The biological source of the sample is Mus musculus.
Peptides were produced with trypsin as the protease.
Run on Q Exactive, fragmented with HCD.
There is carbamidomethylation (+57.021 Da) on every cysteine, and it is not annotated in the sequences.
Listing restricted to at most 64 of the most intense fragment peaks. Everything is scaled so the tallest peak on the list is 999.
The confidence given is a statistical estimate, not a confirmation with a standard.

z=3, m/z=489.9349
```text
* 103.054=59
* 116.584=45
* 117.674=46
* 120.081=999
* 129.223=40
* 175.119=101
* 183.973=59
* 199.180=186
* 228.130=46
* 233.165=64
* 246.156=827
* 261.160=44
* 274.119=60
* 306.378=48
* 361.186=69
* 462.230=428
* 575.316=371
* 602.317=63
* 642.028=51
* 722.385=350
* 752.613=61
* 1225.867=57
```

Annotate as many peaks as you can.
immonium F: 120.08
y1: 175.12
a2: 199.18
int FI-28: 233.17
y2: 246.16
int FI: 261.16
y3: 361.19
y4: 462.23
y5: 575.32
y6: 722.39

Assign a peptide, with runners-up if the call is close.
LLGSFEVFITDAR
ID confidence: very high, 99%
Not ruled out: none